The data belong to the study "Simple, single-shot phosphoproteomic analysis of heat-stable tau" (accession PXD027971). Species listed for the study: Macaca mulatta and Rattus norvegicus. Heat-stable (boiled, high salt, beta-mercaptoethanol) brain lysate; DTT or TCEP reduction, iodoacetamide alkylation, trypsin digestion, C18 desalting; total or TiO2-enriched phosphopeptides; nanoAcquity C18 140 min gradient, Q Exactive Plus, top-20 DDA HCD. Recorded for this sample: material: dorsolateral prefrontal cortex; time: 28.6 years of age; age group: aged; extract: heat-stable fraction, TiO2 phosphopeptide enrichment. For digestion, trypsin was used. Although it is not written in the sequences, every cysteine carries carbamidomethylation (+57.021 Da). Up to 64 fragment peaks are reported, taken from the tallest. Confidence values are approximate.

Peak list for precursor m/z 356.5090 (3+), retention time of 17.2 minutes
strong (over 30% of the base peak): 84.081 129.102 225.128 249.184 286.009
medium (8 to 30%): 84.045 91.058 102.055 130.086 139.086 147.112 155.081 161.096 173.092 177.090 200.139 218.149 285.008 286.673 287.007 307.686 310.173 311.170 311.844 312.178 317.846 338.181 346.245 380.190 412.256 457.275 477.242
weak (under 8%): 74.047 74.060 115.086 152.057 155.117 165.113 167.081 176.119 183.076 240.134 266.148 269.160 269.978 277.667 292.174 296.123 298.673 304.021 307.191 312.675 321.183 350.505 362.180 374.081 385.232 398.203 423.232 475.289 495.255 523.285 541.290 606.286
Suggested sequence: EAKS(+79.97)PEKAK 0.99
Chemical formula: C42H75N12O18P
Calculated monoisotopic mass: 1066.5060 Da
Precursor mass error: -0.8 ppm
Explained intensity: 42%
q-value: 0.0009
Neutral mass: 1066.505 Da
Order taken from the database: E1-S4
Annotation: 74.06 [y1++] | 84.05 [Imm-E-H2O] | 84.08 [Imm-K-NH3] | 102.06 [a1] | 129.10 [y1-H2O] | 130.09 [y1-NH3] | 147.11 [y1] | 165.11 [y3-NH3++] | 173.09 [a2] | 183.08 [b2-H2O] | 200.14 [y2-H2O] | 218.15 [y2] | 277.67 [y5-H2O++] | 286.67 [y5++] | 311.17 [b3-H2O] | 321.18 [y6-H3PO4++] | 346.25 [y3] | 350.51 [p-H2O+++] | 385.23 [y7-H3PO4++] | 398.20 [b4-H3PO4] | 457.28 [y4-H2O] | 475.29 [y4] | 495.26 [b5-H3PO4]